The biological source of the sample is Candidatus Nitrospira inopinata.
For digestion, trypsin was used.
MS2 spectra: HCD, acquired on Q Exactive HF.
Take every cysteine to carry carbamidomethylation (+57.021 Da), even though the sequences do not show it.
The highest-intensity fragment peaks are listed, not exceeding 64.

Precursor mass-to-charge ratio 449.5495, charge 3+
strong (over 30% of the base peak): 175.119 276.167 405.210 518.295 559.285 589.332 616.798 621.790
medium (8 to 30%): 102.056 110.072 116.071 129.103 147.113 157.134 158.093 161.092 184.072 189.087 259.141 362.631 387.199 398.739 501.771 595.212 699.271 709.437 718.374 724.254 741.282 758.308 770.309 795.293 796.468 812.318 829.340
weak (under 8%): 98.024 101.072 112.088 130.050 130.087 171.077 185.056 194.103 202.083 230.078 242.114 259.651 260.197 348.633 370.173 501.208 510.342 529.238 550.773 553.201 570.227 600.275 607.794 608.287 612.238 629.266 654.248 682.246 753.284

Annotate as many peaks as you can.
175.119 = y1; 276.167 = y2; 405.210 = y3; 518.295 = y4; 259.651 = y4^2; 589.332 = y5; 718.374 = y6; 501.771 = y8^2; 559.285 = y9^2; 616.798 = y10^2; 230.078 = b2; 501.208 = b4; 629.266 = b5; 758.308 = b6; 829.340 = b7; 158.093 = y1-17; 259.141 = y2-17; 387.199 = y3-18; 194.103 = y3-18^2; 550.773 = y9-17^2; 607.794 = y10-18^2; 608.287 = y10-17^2; 612.238 = b5-17; 741.282 = b6-17; 812.318 = b7-17; 202.083 = a2; 529.238 = int. DRQE; 101.072 = immonium Q; 102.056 = immonium E; 112.088 = immonium R-17

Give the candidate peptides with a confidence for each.
NDDRQEAIETR
Confidence: secure, 99%

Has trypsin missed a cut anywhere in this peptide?
The chain stayed uncut after R4, which makes 1.

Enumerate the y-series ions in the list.
y1, y2, y3, y4, y5, y6, y8, y9 and y10.

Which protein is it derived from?
Adenylate kinase (adk, A0A0S4KQT4), residues 161 to 171.

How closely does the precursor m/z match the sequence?
Error in ppm: +3.3 (calculated m/z 449.5480).